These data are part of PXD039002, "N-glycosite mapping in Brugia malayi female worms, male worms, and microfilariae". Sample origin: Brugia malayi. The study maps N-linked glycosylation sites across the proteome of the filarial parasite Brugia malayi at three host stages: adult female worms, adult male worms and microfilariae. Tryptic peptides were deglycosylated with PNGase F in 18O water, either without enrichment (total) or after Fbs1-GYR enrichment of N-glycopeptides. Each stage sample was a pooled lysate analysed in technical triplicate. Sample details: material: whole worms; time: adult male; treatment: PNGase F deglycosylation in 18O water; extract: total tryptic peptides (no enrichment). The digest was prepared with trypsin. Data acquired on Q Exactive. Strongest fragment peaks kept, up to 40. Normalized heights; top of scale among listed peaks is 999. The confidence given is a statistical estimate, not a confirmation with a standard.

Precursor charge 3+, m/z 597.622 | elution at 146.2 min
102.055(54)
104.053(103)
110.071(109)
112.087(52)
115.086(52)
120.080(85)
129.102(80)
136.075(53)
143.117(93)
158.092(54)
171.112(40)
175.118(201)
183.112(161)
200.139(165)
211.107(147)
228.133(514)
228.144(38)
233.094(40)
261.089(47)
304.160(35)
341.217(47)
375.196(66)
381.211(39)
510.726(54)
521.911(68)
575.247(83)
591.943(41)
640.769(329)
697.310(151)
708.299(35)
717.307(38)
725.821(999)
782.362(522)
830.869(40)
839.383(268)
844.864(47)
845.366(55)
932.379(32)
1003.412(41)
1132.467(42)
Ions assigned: 175.118 is y1 +R, 304.160 is y2 +E, 375.196 is y3 +A, 510.726 is y8(2+), 575.247 is y9(2+) +E, 640.769 is y10(2+) +M, 697.310 is y11(2+) +L, 725.821 is y12(2+) +G, 782.362 is y13(2+) +I, 521.911 is y13(3+), 839.383 is y14(2+) +N, 228.133 is b2 +LN, 341.217 is b3 +I, 158.092 is y1-NH3, 932.379 is y7-NH3, 1003.412 is y8-NH3, 1132.467 is y9-NH3, 717.307 is y12-NH3(2+), 830.869 is y14-NH3(2+), 211.107 is b2-NH3, 381.211 is b4-NH3, 200.139 is a2, 591.943 is parent-NH3(3+), 143.117 is int IG-CO, 171.112 is int IG, 233.094 is int ME-CO, 261.089 is int ME, 102.055 is imm. E, 104.053 is imm. M, 112.087 is imm. R-NH3
Hits:
* LNIGLMEAC(+57.02)REEAER, probability 99%
Chemical formula: C72H123N23O26S2; Source protein: Bm3368, isoform a (Bm3368, A0A0J9XWM0); Organism: Brugia malayi